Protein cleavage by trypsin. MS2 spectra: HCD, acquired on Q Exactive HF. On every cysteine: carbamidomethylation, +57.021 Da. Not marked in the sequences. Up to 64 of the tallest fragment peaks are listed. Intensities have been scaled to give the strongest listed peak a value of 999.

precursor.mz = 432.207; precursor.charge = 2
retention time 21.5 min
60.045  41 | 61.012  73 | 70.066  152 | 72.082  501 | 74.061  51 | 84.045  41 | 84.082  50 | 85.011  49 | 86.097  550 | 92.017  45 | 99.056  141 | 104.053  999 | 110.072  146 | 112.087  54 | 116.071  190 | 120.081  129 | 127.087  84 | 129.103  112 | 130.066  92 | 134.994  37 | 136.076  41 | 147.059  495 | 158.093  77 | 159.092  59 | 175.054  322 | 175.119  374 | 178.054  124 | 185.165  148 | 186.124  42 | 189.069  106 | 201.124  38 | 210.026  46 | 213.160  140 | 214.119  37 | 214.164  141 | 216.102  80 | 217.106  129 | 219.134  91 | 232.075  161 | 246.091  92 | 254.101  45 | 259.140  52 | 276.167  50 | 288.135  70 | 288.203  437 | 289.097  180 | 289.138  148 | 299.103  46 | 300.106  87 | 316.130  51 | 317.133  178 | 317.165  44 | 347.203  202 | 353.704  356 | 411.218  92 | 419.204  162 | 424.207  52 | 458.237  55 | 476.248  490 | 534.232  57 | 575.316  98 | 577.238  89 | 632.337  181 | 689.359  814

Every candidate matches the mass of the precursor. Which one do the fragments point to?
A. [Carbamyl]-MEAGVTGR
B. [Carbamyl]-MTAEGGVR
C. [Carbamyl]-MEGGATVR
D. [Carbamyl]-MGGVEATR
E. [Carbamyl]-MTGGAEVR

Option D: [Carbamyl]-MGGVEATR.

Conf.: high
Annotated peaks:
| m/z | ion |
|---|---|
| 72.082 | V immonium |
| 74.061 | T immonium |
| 84.045 | E-H2O immonium |
| 104.053 | M immonium |
| 112.087 | R-NH3 immonium |
| 147.059 | a1 |
| 158.093 | y1-NH3 |
| 175.054 | b1 |
| 175.119 | y1 |
| 214.119 | int GGV |
| 232.075 | b2 |
| 259.140 | y2-NH3 |
| 276.167 | y2 |
| 289.097 | b3 |
| 347.203 | y3 |
| 458.237 | y4-H2O |
| 476.248 | y4 |
| 575.316 | y5 |
| 632.337 | y6 |
| 689.359 | y7 |